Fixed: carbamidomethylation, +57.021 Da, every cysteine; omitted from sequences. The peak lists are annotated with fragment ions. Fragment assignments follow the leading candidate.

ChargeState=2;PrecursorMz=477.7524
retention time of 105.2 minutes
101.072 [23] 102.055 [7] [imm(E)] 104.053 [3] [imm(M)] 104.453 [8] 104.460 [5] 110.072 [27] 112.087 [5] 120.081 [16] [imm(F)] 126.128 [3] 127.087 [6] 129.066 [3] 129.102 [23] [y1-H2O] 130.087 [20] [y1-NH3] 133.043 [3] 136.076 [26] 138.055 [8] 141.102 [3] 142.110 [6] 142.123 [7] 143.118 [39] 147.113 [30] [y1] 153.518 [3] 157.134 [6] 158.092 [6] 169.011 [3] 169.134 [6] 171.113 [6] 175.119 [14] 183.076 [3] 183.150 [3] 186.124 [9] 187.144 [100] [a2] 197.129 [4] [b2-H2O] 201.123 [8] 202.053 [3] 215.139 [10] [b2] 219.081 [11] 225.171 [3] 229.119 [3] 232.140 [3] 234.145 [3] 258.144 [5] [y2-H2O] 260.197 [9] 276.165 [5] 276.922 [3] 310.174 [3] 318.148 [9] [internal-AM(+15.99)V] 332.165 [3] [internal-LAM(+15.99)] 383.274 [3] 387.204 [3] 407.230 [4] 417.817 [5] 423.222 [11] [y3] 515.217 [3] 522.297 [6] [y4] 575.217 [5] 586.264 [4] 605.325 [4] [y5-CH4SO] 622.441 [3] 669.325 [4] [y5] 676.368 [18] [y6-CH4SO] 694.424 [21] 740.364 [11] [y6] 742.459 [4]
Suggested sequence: TLAM(+15.99)VFEK
Match probability: 99%
PTMs: oxidation on M4; Theoretical neutral mass: 953.4892 Da; Mass error: +1.1 ppm; Share of listed intensity explained: 46%; Bonds covered: 5 of 7; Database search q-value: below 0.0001; Residues the ladder does not order: T1-L2, F6-E7

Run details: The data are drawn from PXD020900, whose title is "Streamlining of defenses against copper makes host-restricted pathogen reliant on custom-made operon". Origin (species): Bordetella bronchiseptica. Recorded for this sample: material: cells; medium: Stainer-Scholte medium. Enzyme used for proteolysis: trypsin. For these measurements the instrument was Q Exactive.